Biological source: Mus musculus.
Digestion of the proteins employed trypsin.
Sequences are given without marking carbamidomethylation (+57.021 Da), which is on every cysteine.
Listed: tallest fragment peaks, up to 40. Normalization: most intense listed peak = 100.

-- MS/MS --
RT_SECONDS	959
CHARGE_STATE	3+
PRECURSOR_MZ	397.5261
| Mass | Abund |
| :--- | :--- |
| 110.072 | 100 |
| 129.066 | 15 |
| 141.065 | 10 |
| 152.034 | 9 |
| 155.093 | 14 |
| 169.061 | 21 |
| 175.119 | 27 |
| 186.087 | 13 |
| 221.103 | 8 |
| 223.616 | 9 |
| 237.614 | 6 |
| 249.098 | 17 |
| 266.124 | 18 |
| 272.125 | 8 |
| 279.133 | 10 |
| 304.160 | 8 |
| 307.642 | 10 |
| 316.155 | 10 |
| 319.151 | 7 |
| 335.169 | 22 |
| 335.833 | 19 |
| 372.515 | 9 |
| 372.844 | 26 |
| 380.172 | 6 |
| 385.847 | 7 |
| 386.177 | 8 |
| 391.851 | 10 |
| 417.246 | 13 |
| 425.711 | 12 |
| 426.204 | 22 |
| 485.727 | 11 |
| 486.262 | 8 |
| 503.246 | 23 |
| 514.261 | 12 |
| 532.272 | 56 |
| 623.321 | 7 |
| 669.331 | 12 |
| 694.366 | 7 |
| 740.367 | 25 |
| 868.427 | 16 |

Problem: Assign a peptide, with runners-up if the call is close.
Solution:
  GQHQAHS[Formyl]LER [90%]

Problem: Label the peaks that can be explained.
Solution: 175.119: y_1 +R; 304.160: y_2 +E; 417.246: y_3 +L; 532.272: y_4 +S[Formyl]; 669.331: y_5 +H; 335.169: y_5 2+; 740.367: y_6 +A; 868.427: y_7 +Q; 503.246: y_8 2+ +H; 335.833: y_8 3+; 186.087: b_2 +GQ; 514.261: y_4-H2O; 425.711: y_7-H2O 2+; 426.204: y_7-NH3 2+; 169.061: b_2-NH3; 391.851: precursor-NH3 3+; 266.124: internal QH; 110.072: Imm-H